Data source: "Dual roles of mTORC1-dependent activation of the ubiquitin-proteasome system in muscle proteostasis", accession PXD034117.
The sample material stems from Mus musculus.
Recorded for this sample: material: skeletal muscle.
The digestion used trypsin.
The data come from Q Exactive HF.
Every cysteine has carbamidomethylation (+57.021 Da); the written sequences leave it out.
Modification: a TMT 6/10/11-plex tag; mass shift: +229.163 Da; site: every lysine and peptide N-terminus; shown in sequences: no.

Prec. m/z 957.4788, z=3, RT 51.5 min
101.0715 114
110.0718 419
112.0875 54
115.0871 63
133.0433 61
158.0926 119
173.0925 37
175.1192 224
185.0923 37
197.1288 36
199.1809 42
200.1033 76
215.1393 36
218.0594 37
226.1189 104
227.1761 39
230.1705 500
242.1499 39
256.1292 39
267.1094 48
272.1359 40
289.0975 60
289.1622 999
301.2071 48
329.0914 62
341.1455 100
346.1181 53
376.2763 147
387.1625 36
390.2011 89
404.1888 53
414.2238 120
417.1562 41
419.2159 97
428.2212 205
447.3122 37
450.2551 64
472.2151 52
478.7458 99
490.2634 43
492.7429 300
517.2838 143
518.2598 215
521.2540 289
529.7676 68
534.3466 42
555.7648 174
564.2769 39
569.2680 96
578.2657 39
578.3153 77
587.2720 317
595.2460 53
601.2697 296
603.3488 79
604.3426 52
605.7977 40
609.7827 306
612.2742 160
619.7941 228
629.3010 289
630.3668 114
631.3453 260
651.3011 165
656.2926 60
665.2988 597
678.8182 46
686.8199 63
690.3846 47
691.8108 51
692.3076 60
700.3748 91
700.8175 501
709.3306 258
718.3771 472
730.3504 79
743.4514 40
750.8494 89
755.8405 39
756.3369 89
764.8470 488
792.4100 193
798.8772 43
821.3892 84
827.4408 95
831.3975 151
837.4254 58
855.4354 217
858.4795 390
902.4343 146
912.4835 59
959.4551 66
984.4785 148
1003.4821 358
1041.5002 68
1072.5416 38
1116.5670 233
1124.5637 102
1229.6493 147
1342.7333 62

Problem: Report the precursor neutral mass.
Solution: 2869.415 Da, i.e. (m/z − 1.00728) × 3.

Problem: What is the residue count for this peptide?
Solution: 24 residues long.

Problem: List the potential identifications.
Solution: {"CQLSHEGCQAQLLITATTPQDGGR": "99%"}

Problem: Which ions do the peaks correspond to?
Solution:
ion	m/z
y1 +R	175.1192
y3 +GG	289.1622
y4 +D	404.1888
y6 +PQ	629.3010
y7 +T	730.3504
y8 +T	831.3975
y9 +A	902.4343
y10 +T	1003.4821
y11 +I	1116.5670
y12 +L	1229.6493
y13 +L	1342.7333
b1 +C	390.2011
b2 +Q	518.2598
b3 +L	631.3453
b4 +S	718.3771
b5 +H	855.4354
b5²⁺	428.2212
b6 +E	984.4785
b6²⁺	492.7429
b7 +G	1041.5002
b7²⁺	521.2540
b8²⁺ +C	601.2697
b9²⁺ +Q	665.2988
b10²⁺ +A	700.8175
b11²⁺ +Q	764.8470
b12²⁺ +L	821.3892
y1-NH3	158.0926
y3-NH3	272.1359
y4-NH3	387.1625
y6-NH3	612.2742
b5-H2O	837.4254
b5-H2O²⁺	419.2159
b9-H2O²⁺	656.2926
b10-H2O²⁺	691.8108
b10-NH3²⁺	692.3076
b11-H2O²⁺	755.8405
b11-NH3²⁺	756.3369
a2	490.2634
a3	603.3488
a4	690.3846
a5	827.4408
TA internal	173.0925
IT-H2O internal	197.1288
LL-CO internal	199.1809
QA internal	200.1033
IT internal	215.1393
GC internal	218.0594
PQ internal	226.1189
LL internal	227.1761
QL internal	242.1499
HE internal	267.1094
CQ internal	289.0975
PQD internal	341.1455
GCQ internal	346.1181
GCQA internal	417.1562
Q immonium	101.0715
H immonium	110.0718
R-NH3 immonium	112.0875
C(cam) immonium	133.0433
tag ion	230.1705

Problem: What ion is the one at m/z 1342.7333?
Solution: The peak at m/z 1342.7333 is assigned to y13, which represents the last 13 residues (LLITATTPQDGGR), charge 1+.

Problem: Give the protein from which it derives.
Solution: Obscurin (Obscn, A2AAJ9), residues 3573 to 3596.

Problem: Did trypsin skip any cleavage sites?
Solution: Missed cleavages: none.

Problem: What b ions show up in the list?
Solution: b1, b2, b3, b4, b5, b6, b7, b8, b9, b10, b11 and b12.